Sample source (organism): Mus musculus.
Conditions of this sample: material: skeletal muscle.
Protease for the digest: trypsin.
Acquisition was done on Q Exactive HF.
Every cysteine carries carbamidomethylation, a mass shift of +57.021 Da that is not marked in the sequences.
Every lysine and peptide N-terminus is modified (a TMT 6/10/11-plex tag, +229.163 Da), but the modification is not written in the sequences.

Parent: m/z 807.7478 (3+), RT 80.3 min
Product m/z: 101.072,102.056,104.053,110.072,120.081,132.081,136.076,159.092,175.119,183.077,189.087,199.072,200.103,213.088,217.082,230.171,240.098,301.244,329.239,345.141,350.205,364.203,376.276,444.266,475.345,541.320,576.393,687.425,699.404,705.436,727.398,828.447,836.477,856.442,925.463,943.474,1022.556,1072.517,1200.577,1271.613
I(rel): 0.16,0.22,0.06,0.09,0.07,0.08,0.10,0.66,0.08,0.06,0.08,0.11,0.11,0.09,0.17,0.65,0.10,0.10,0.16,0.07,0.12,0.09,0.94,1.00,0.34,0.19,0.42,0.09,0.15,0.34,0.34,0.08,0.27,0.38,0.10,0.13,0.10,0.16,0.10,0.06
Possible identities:
#1 VDPWESEQAQWMETVK [almost certain]
PTMs: only the fixed ones
Chemical formula: C103[13C]8H167N23[15N]2O33S
Calculated mass: 2420.2088 Da
Error: +5.3 ppm
Explained intensity: 91%
Taxon: Mus musculus
Peak identities: Imm-Q (101.072), Imm-E (102.056), Imm-M (104.053), Imm-W (159.092), int. ES-28 (189.087), int. ES-18 (199.072), int. QA (200.103), int. DP (213.088), int. ES (217.082), whole tag (230.171), a1 (301.244), b1 (329.239), int. SEQ (345.141), y1 (376.276), b2 (444.266), y2 (475.345), b3 (541.320), y3 (576.393), y4-18 (687.425), a4 (699.404), y4 (705.436), b4 (727.398), a5 (828.447), y5 (836.477), b5 (856.442), b6-18 (925.463), b6 (943.474), y6 (1022.556), b7 (1072.517), b8 (1200.577), b9 (1271.613)